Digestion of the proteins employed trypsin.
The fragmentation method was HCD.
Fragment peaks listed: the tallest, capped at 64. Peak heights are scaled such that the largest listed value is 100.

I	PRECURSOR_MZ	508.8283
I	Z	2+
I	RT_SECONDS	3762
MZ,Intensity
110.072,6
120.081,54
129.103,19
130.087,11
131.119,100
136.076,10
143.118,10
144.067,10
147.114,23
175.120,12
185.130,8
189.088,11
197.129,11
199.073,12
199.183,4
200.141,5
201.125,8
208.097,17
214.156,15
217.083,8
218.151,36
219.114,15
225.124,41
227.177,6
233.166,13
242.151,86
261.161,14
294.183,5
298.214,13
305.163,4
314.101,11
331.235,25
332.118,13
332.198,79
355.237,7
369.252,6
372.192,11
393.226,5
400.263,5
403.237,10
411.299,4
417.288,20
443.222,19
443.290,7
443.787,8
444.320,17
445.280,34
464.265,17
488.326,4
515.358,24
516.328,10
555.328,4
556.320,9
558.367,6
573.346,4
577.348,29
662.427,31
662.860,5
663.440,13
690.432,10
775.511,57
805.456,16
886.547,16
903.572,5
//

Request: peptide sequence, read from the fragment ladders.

In neutral form, the 2+ precursor at m/z 508.8283 has a mass of 1015.642 Da.

From a start of water plus a proton (19.018), the y ions read from the C-terminal end:
y1 147.114: +128.096 = K
y2 218.151: +71.037 = A
y3 331.235: +113.084 = L/I
y4 444.320: +113.085 = L/I
y5 515.358: +71.038 = A
y6 662.427: +147.069 = F
y7 775.511: +113.084 = L/I
y8 903.572: +128.061 = Q
Between the last y ion and the whole peptide (MH+): 113.08 = L/I

b ions in order from the N-terminus, measured from a proton (1.007):
b2 242.151: +241.144 = maybe L/I + Q; order not shown
b3 355.237: +113.086 = L/I
b5 573.346: +218.109 = maybe A + F; order not shown

Peptide match LQLFALIAK; calc. mass 1015.643 Da. Caveat: nothing in these steps tells L from I.

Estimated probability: 99%
Matched peaks: y1+ (147.114), y2+ (218.151), y3+ (331.235), y4+ (444.320), y5+ (515.358), y6+ (662.427), y7+ (775.511), y8+ (903.572), b2+ (242.151), b3+ (355.237), b5+ (573.346), y1-H2O+ (129.103), y1-NH3+ (130.087), y2-H2O+ (200.141), y2-NH3+ (201.125), y8-NH3+ (886.547), b2-NH3+ (225.124), b5-H2O+ (555.328), b5-NH3+ (556.320), a2+ (214.156), int(AL) (185.130), int(LI-CO) (199.183), int(FA) (219.114), int(LI) (227.177), int(LF-CO) (233.166), int(LF) (261.161), int(ALI) (298.214), int(LFA) (332.198), int(ALIA) (369.252), int(LFAL) (445.280), imm F (120.081)